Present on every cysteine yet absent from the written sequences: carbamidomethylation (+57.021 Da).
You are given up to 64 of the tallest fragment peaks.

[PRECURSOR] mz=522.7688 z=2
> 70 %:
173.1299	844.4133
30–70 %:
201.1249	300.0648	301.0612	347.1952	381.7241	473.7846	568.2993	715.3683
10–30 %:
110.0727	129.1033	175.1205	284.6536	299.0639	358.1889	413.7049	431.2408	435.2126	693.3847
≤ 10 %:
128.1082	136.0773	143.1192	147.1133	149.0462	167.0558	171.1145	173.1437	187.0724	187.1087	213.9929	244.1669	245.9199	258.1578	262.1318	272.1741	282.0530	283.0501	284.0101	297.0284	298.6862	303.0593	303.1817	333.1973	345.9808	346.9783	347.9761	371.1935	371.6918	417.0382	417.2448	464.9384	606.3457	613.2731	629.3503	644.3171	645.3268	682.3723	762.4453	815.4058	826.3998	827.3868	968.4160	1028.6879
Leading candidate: TVEFHQQR (almost certain, 99%)
Modifications: none
Molecular formula: C45H69N15O14
Theoretical neutral mass: 1043.5148 Da
Error: +7.8 ppm
Matched intensity: 46%
Bonds covered: 6 of 7
Taxon: Homo sapiens
Annotation:
- 110.0727: immonium H
- 173.1299: a2
- 175.1205: y1
- 201.1249: b2
- 284.6536: y4++
- 303.1817: y2
- 358.1889: y5++
- 413.7049: y6-H2O++
- 431.2408: y3
- 568.2993: y4
- 715.3683: y5
- 826.3998: y6-H2O
- 827.3868: y6-NH3
- 844.4133: y6

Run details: This sample is of Homo sapiens origin. Ion dissociation was performed by HCD.